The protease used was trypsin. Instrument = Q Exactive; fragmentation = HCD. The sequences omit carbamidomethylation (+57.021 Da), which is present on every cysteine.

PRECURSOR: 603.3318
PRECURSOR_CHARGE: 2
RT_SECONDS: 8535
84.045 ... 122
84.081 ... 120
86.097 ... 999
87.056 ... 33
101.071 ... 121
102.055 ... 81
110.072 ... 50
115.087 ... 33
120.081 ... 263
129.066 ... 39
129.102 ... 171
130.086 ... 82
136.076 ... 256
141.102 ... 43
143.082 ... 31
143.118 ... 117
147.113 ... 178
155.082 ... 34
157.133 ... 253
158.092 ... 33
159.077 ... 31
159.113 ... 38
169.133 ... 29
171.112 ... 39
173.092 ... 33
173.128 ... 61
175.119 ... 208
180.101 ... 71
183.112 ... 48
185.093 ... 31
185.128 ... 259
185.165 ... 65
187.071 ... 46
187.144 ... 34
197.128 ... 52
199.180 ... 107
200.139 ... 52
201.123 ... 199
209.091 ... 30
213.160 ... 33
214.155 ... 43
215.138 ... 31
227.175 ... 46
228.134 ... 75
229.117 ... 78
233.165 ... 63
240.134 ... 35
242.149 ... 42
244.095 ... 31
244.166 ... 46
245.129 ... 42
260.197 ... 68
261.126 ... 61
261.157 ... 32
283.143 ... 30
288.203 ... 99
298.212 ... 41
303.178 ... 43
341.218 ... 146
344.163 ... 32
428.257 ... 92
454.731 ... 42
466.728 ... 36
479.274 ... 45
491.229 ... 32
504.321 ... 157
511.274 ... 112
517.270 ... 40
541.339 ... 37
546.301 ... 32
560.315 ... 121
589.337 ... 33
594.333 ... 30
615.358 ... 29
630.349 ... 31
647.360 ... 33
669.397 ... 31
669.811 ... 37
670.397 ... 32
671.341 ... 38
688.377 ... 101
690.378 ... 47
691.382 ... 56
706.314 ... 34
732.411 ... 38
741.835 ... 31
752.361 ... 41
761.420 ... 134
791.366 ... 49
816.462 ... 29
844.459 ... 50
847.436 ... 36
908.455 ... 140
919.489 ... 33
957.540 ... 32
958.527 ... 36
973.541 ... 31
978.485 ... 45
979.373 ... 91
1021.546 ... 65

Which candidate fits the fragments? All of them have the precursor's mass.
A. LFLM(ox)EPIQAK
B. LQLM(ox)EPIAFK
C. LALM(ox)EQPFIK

The answer is LALM(ox)EQPFIK, option C. Totals of matched b and y ions: 2 for A, 2 for B and 10 for C.

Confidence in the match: very strong
Fragment ions:
* 86.10 = immonium L/I
* 120.08 = immonium F
* 185.13 = b2
* 157.13 = a2
* 147.11 = y1
* 129.10 = y1-H2O
* 504.32 = y4
* 908.46 = y7
* 761.42 = y6
* 84.05 = immonium E-H2O
* 101.07 = immonium Q
* 84.08 = immonium K-NH3
* 511.27 = y8²⁺
* 130.09 = y1-NH3
* 102.06 = immonium E
* 260.20 = y2
* 1021.55 = y8
* 844.46 = y7-CH4SO
* 479.27 = y8-CH4SO²⁺
* 454.73 = y7²⁺
* 298.21 = b3
* 957.54 = y8-CH4SO
* 594.33 = precursor-H2O²⁺